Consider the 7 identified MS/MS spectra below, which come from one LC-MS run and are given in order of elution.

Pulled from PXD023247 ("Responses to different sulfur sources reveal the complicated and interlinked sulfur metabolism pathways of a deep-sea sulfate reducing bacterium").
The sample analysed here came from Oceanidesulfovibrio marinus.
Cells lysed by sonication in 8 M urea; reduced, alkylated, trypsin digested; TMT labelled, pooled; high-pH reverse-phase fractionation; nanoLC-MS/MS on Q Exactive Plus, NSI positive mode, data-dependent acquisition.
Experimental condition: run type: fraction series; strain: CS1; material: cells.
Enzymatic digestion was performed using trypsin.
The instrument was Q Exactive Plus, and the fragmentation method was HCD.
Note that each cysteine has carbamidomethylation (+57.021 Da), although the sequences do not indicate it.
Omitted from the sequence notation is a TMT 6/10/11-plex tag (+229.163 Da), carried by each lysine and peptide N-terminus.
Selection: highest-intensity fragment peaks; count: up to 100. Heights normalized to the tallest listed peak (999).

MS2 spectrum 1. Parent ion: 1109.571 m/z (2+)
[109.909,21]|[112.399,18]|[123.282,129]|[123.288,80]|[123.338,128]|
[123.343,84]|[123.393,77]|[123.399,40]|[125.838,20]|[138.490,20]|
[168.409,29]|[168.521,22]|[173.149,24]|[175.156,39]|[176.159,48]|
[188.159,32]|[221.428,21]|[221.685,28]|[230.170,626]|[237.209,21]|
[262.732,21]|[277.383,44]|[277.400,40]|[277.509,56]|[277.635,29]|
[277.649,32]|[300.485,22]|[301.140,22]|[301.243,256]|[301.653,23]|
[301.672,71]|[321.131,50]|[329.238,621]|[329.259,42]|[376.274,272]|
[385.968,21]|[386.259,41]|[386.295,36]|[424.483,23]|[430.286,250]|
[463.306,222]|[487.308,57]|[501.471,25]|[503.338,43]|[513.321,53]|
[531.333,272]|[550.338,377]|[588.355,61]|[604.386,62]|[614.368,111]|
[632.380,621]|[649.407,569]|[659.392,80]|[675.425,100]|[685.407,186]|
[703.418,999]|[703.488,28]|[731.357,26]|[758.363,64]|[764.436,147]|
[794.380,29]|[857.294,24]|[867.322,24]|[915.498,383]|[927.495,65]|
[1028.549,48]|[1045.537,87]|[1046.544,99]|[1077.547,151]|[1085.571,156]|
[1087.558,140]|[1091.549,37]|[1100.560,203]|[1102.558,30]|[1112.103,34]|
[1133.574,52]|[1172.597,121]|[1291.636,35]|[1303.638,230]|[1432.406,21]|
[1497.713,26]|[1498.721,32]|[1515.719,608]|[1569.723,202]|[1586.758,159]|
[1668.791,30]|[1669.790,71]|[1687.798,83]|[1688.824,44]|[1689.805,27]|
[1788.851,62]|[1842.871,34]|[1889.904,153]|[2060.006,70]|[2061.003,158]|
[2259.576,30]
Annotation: 376.274 y1 +K, 463.306 y2 +S, 550.338 y3 +S, 649.407 y4 +V, 764.436 y5 +D, 927.495 y6 +Y, 1028.549 y7 +T, 1085.571 y8 +G, 1172.597 y9 +S, 1303.638 y10 +M, 1515.719 y12 +PD, 758.363 y12^2, 1586.758 y13 +A, 1687.798 y14 +T, 1788.851 y15 +T, 1889.904 y16 +T, 329.238 b1 +V, 430.286 b2 +T, 531.333 b3 +T, 632.380 b4 +T, 703.418 b5 +A, 915.498 b7 +PD, 1046.544 b8 +M, 1133.574 b9 +S, 1291.636 b11 +GT, 1569.723 b13 +YD, 1668.791 b14 +V, 1842.871 b16 +SS, 1497.713 y12-H2O, 1669.790 y14-H2O, 513.321 b3-H2O, 614.368 b4-H2O, 685.407 b5-H2O, 301.243 a1, 503.338 a3, 604.386 a4, 675.425 a5, 1100.560 precursor-H2O^2, 230.170 tag ion, 1498.721 y12-H2O 13C
Plausible peptides:
1. VTTTAPDMSGTYDVSSK, 99%

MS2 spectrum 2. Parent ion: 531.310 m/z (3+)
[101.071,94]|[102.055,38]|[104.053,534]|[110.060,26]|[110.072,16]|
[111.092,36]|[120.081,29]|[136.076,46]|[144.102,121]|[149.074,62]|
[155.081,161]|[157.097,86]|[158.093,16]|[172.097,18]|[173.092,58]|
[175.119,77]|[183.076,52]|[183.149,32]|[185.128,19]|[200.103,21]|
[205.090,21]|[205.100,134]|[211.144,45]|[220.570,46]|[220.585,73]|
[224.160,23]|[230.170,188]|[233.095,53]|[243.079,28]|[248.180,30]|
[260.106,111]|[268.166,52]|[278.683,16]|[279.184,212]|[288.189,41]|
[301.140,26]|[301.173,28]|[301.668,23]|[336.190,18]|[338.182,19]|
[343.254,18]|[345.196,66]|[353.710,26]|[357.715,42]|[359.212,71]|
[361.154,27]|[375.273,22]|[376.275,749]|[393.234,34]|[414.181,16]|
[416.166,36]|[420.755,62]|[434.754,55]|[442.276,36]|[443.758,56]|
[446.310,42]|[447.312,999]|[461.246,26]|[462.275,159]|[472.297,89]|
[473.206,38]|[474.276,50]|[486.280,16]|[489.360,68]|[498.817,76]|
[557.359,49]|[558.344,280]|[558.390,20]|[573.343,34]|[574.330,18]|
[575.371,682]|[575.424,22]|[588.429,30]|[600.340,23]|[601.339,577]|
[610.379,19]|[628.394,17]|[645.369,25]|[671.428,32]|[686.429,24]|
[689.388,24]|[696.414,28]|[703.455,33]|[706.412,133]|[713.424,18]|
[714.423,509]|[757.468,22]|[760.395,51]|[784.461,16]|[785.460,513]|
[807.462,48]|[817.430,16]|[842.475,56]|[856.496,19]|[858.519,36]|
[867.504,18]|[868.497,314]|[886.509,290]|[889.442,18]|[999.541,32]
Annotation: 376.275 y1 +K, 447.312 y2 +A, 224.160 y2^2, 575.371 y3 +Q, 288.189 y3^2, 706.412 y4 +M, 353.710 y4^2, 807.462 y5 +T, 359.212 b1 +E, 472.297 b2 +L, 601.339 b3 +E, 714.423 b4 +L, 785.460 b5 +A, 886.509 b6 +T, 557.359 y3-H2O, 558.344 y3-NH3, 689.388 y4-NH3, 345.196 y4-NH3^2, 696.414 b4-H2O, 868.497 b6-H2O, 999.541 b7-H2O, 573.343 a3, 686.429 a4, 757.468 a5, 858.519 a6, 155.081 int AT-H2O, 173.092 int AT, 185.128 int LA, 200.103 int QA, 205.100 int TM-CO, 233.095 int TM, 260.106 int MQ, 361.154 int TMQ, 101.071 Q immonium, 102.055 E immonium, 104.053 M immonium, 230.170 tag ion
Plausible peptides:
1. ELELATMQAK, 99%

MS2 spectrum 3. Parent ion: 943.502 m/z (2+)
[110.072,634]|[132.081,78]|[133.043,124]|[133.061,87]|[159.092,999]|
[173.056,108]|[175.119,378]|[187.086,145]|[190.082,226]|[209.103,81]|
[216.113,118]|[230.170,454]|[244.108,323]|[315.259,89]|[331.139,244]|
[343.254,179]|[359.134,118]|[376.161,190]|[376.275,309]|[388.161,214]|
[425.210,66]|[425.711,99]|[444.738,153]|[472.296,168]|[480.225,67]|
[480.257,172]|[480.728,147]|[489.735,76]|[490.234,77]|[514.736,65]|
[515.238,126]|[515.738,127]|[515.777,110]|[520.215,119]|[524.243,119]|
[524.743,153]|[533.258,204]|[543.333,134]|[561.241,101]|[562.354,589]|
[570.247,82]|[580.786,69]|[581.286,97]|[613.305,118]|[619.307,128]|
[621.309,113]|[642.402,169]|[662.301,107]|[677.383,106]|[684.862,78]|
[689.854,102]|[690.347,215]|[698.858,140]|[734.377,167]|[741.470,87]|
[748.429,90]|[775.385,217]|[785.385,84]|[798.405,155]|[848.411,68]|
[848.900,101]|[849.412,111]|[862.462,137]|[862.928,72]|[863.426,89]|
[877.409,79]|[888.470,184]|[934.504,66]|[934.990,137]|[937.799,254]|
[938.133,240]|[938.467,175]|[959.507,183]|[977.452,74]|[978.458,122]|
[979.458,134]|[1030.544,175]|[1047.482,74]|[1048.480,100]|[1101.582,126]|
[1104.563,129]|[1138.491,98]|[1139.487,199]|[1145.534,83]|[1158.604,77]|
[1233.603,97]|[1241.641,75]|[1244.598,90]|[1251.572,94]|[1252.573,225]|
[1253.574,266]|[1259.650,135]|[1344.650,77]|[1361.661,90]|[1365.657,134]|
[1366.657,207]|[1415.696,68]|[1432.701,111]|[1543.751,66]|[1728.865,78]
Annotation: 175.119 y1 +R, 613.305 y5, 1145.534 y10, 1244.598 y11 +V, 1543.751 y14 +EAV, 343.254 b1 +I, 472.296 b2 +E, 543.333 b3 +A, 642.402 b4 +V, 741.470 b5 +V, 698.858 y13-H2O^2, 315.259 a1, 934.504 precursor-H2O^2, 934.990 precursor-NH3^2, 110.072 H immonium, 230.170 tag ion
Plausible peptides:
1. IEAVVNFAAESHVDR, 99%

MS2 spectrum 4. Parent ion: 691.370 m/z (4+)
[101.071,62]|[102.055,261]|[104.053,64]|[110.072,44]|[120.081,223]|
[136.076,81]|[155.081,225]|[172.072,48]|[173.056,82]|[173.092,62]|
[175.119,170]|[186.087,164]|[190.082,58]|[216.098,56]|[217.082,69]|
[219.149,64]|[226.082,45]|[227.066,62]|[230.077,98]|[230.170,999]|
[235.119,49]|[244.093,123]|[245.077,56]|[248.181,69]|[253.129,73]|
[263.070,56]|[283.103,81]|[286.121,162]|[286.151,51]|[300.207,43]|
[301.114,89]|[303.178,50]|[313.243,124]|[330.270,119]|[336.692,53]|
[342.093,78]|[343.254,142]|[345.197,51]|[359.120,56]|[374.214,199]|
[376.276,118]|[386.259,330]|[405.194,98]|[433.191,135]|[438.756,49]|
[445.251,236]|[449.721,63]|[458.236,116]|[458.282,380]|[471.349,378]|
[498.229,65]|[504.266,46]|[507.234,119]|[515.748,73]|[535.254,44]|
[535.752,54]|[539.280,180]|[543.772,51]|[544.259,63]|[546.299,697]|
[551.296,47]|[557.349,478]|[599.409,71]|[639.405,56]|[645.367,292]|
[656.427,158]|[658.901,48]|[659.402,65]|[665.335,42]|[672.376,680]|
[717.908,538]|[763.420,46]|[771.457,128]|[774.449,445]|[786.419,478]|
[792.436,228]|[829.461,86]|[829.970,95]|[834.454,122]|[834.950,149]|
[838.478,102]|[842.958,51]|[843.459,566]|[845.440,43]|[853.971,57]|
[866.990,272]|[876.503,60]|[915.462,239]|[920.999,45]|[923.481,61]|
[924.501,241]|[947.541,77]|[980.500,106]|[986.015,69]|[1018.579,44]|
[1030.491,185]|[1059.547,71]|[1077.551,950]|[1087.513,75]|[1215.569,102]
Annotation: 175.119 y1 +R, 303.178 y2 +Q, 374.214 y3 +A, 445.251 y4 +A, 546.299 y5 +T, 645.367 y6 +V, 792.436 y7 +F, 923.481 y8 +M, 980.500 y9 +G, 1077.551 y10 +P, 539.280 y10^2, 717.908 y11^2 +K, 774.449 y12^2 +L, 838.478 y13^2 +Q, 866.990 y14^2 +G, 924.501 y15^2 +D, 343.254 b1 +L, 458.282 b2 +D, 557.349 b3 +V, 672.376 b4 +D, 786.419 b5 +N, 915.462 b6 +E, 1030.491 b7 +D, 1087.513 b8 +G, 1215.569 b9 +Q, 843.459 b11^2 +LK, 986.015 b14^2 +PGM, 1059.547 b15^2 +F, 286.151 y2-NH3, 829.970 y13-NH3^2, 834.454 b11-H2O^2, 834.950 b11-NH3^2, 155.081 int PG, 173.056 int DG, 173.092 int TA, 186.087 int GQ, 216.098 int NE-CO, 217.082 int ED-CO, 226.082 int NE-H2O, 227.066 int ED-H2O, 230.077 int DN, 244.093 int NE, 245.077 int ED, 286.121 int PGM, 301.114 int DGQ, 359.120 int DNE, 433.191 int PGMF, 471.349 int LK, 599.409 int QLK, 656.427 int GQLK, 101.071 Q immonium, 102.055 E immonium, 104.053 M immonium, 120.081 F immonium, 230.170 tag ion
Plausible peptides:
1. LDVDNEDGQLKPGMFVTAAQR, 99%

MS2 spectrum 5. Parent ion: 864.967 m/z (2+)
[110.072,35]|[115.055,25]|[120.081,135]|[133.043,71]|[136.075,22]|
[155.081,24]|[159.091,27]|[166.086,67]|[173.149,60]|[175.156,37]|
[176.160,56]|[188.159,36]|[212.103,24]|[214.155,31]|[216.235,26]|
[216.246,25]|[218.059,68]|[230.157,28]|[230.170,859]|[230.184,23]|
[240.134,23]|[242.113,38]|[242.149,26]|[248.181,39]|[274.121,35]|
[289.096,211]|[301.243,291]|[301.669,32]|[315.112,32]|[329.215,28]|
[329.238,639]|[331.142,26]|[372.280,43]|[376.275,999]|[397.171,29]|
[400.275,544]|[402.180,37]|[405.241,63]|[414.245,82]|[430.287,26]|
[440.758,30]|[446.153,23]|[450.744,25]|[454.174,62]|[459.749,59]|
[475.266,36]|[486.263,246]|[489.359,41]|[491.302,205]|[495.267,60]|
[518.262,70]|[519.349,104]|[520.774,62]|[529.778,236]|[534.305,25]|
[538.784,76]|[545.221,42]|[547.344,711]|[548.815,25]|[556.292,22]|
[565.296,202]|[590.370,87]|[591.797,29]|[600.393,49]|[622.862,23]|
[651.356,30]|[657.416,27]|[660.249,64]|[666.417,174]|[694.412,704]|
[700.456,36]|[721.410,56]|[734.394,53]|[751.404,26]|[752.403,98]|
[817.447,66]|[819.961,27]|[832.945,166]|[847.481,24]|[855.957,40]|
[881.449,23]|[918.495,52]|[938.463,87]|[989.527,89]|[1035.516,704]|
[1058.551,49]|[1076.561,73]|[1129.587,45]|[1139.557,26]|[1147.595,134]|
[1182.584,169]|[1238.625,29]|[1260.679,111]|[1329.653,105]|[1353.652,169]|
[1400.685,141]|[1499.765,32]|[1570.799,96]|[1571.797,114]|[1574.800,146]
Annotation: 376.275 y1 +K, 491.302 y2 +D, 590.370 y3 +V, 721.410 y4 +M, 881.449 y5 +C, 938.463 y6 +G, 1035.516 y7 +P, 518.262 y7^2, 1182.584 y8 +F, 591.797 y8^2, 1329.653 y9 +F, 1400.685 y10 +A, 329.238 b1 +V, 400.275 b2 +A, 547.344 b3 +F, 694.412 b4 +F, 1139.557 b8, 1238.625 b9 +V, 1353.652 b10 +D, 301.243 a1, 372.280 a2, 519.349 a3, 666.417 a4, 855.957 precursor-H2O^2, 155.081 int PG, 218.059 int GC, 315.112 int PGC, 446.153 int PGCM, 545.221 int PGCMV, 660.249 int PGCMVD, 120.081 F immonium, 133.043 C(cam) immonium, 230.170 tag ion
Plausible peptides:
1. VAFFPGCMVDK, 99%

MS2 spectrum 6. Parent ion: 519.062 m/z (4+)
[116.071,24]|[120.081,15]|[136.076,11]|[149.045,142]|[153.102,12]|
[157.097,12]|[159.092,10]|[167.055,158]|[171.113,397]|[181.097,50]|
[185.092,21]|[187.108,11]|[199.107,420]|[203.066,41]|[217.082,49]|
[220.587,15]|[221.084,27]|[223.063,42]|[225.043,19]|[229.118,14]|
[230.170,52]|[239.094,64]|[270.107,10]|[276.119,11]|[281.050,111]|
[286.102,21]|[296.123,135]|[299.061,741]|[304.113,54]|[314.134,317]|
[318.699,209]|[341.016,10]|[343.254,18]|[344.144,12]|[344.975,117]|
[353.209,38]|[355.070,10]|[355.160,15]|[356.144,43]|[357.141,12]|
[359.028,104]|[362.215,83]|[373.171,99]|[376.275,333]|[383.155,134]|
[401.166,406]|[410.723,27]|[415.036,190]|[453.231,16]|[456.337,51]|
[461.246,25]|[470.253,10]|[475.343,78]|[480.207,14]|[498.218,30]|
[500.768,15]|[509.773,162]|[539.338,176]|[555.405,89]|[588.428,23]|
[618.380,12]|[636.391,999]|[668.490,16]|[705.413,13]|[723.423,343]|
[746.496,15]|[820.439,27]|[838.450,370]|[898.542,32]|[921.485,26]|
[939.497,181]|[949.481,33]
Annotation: 376.275 y1 +K, 475.343 y2 +V, 588.428 y3 +L, 746.496 y5 +GT, 343.254 b1 +I, 456.337 b2 +I, 555.405 b3 +V, 668.490 b4 +L, 898.542 b6 +DD, 230.170 tag ion
Plausible peptides:
1. IIVLDDVSDQGTLVK, 90%

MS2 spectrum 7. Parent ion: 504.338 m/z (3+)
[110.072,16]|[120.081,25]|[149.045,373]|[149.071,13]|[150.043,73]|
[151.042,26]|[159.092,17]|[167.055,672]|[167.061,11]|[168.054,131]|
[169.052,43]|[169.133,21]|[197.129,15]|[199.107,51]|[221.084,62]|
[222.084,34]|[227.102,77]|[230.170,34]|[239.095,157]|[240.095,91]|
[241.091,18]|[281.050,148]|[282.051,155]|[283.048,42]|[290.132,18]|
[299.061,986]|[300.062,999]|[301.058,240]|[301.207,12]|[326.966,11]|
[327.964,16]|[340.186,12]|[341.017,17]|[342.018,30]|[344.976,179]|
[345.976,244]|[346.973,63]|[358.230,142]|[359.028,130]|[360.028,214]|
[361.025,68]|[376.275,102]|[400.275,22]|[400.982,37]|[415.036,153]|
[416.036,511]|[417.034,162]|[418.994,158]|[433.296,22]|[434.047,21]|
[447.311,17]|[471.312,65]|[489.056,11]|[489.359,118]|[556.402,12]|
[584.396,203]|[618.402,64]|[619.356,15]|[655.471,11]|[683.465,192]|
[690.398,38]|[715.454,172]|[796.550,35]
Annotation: 376.275 y1 +K, 489.359 y2 +L, 618.402 y3 +E, 715.454 y4 +P, 358.230 y4^2, 301.207 b1 +A, 400.275 b2 +V, 471.312 b3 +A, 584.396 b4 +L, 683.465 b5 +V, 796.550 b6 +L, 556.402 a4, 655.471 a5, 230.170 tag ion
Plausible peptides:
1. AVALVLPELK, 90%